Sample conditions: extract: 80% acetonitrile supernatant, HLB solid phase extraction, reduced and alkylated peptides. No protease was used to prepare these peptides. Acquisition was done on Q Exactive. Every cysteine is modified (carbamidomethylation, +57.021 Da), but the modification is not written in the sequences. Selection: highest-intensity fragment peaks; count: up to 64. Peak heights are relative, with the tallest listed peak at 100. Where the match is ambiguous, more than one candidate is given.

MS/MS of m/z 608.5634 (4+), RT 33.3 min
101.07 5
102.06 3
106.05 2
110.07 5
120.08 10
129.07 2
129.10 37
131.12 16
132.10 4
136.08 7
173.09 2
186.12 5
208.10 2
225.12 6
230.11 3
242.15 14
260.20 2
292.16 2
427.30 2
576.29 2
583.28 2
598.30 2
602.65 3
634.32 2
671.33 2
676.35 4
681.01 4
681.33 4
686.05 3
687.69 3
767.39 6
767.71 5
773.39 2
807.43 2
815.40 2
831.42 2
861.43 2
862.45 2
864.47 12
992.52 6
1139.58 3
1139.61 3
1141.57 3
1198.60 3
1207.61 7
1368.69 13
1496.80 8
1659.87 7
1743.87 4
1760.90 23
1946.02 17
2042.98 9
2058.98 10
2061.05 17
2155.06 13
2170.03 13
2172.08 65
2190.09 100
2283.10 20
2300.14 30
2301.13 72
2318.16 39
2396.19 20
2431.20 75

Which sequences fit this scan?
LQEDGKTYKTQFQGNNRYKL - 99%

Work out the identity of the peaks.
{"imm. Q": 101.07, "imm. E": 102.06, "imm. F": 120.08, "y(1)": 132.10, "imm. Y": 136.08, "internal GK": 186.12, "b(2)-NH3": 225.12, "internal TQ": 230.11, "b(2)": 242.15, "y(2)": 260.20, "internal YK": 292.16, "y(10)²⁺": 634.32, "b(6)": 671.33, "y(11)-NH3²⁺": 676.35, "y(17)³⁺": 687.69, "b(19)³⁺": 767.39, "y(19)³⁺": 773.39, "y(7)": 864.47, "y(8)": 992.52, "y(9)": 1139.61, "b(19)-H2O²⁺": 1141.57, "y(11)": 1368.69, "y(12)": 1496.80, "y(13)": 1659.87, "y(14)-NH3": 1743.87, "y(14)": 1760.90, "y(16)": 1946.02, "y(17)": 2061.05, "y(18)": 2190.09, "b(19)-NH3": 2283.10, "b(19)": 2300.14, "y(19)-NH3": 2301.13, "y(19)": 2318.16}

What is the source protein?
Odorant-binding protein 1a (Obp1a, Q9D3H2), residues 78 to 97.

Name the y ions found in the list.
y1, y2, y7, y8, y9, y10, y11, y12, y13, y14, y16, y17, y18 and y19.